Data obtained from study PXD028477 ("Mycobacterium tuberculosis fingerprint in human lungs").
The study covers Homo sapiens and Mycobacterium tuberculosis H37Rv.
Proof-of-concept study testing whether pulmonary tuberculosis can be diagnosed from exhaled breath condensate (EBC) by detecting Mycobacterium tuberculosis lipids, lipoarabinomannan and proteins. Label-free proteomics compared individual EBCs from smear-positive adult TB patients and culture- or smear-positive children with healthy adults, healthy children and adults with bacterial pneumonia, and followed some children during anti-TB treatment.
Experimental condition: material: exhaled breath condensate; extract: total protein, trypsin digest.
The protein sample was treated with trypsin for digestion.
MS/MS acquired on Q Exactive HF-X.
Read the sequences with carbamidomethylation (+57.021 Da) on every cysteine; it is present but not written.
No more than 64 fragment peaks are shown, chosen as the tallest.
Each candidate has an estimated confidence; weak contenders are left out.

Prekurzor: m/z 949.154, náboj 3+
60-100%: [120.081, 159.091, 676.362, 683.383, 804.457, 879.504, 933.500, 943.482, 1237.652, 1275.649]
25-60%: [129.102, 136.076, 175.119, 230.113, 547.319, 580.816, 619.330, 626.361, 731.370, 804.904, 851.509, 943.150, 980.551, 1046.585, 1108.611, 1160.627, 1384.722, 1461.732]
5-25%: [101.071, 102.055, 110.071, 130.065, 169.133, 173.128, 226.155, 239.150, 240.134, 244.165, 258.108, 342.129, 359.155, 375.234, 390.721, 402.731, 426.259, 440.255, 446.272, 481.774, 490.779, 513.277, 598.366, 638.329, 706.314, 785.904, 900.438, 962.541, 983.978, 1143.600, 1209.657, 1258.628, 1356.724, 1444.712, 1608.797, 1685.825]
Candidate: VREQLGPVTQEFWDNLEKETASLR
How sure: near certain, 99%
Explained intensity: 89% | From protein: Apolipoprotein A-I (APOA1, P15497) | Protein's organism: Bos taurus | Precursor neutral mass: 2844.440 Da
Assignments:
ion	m/z
y8	933.500
b8	879.504
y11	1275.649
y7	804.457
imm. W	159.091
b2-NH3++	120.081
b11	1237.652
y6	676.362
b6	683.383
precursor-NH3+++	943.482
y5	547.319
y10++	580.816
b12	1384.722
b5	626.361
y12	1461.732
y10	1160.627
y1	175.119
b11++	619.330
b9	980.551
y12++	731.370
y9	1046.585
b10	1108.611
int TQ	230.113
a8	851.509
y13++	804.904
precursor-H2O+++	943.150
int TQE	359.155
b14	1685.825
y11-NH3	1258.628
y4	446.272
y11++	638.329
y13	1608.797
y3	375.234
y7++	402.731
b9++	490.779
imm. Q	101.071
b4	513.277
b2-NH3	239.150
a5	598.366
int EQ	258.108
y16++	983.978
b9-H2O	962.541
a12	1356.724
b9-H2O++	481.774
b13++	785.904
imm. E	102.055
b7++	390.721
b8++	440.255
y10-NH3	1143.600
a11	1209.657
y12-NH3	1444.712
b15++	900.438